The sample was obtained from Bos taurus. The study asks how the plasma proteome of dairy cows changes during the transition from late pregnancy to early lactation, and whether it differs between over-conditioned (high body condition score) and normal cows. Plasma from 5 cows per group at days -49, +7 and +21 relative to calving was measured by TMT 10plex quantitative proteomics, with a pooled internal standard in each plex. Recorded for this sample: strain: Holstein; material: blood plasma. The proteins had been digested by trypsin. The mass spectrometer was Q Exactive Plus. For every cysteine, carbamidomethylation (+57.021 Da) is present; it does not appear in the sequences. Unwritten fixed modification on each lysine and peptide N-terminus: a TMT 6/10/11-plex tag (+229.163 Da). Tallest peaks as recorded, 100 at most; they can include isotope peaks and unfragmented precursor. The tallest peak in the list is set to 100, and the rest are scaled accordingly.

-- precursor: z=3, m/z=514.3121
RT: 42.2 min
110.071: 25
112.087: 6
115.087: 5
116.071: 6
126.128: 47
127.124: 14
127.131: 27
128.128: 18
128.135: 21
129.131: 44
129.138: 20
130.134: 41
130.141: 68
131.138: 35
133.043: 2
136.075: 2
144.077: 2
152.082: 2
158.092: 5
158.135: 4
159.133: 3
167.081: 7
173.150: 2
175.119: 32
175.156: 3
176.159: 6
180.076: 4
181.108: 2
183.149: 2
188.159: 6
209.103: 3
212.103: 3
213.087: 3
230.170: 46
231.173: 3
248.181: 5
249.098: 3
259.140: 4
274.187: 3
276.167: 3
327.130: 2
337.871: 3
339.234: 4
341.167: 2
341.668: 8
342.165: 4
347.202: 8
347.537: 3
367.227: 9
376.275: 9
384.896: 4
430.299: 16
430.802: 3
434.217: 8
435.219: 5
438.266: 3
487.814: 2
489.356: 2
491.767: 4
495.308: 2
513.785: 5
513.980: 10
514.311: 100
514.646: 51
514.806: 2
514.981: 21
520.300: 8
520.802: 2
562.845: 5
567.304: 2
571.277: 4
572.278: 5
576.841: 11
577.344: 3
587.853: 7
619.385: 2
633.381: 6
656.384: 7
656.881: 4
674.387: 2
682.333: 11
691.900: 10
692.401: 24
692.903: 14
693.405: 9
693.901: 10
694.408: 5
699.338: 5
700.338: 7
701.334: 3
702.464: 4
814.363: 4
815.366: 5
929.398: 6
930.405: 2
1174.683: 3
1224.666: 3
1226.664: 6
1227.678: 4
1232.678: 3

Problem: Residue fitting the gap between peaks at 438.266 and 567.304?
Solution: The two peaks differ by 129.038; this matches glutamate (E), residue mass 129.043.

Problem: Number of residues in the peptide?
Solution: The peptide is 9 residues long.

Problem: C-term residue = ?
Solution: Residue: arginine (R).

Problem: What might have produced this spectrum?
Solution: HAEDKLITR
Certainty: 0.99

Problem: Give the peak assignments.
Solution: 110.071 = immonium H, 112.087 = immonium R-NH3, 126.128 = reporter ion, 127.124 = reporter ion, 127.131 = reporter ion, 128.128 = reporter ion, 128.135 = reporter ion, 129.131 = reporter ion, 129.138 = reporter ion, 130.134 = reporter ion, 130.141 = reporter ion, 131.138 = reporter ion, 158.092 = y1-NH3, 175.119 = y1, 230.170 = whole tag, 231.173 = whole tag M+1, 259.140 = y2-NH3, 276.167 = y2, 339.234 = a1, 341.668 = b4++, 367.227 = b1, 430.299 = y5++, 430.802 = y5++ M+1, 438.266 = b2, 487.814 = y6++, 514.311 = p+++, 514.646 = p+++ M+1, 514.981 = p+++ M+2, 520.300 = b5++, 520.802 = b5++ M+1, 567.304 = b3, 576.841 = b6++, 577.344 = b6++ M+1, 587.853 = y8++, 633.381 = b7++, 682.333 = b4, 1174.683 = y8

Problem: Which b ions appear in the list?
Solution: b1, b2, b3, b4, b5, b6 and b7.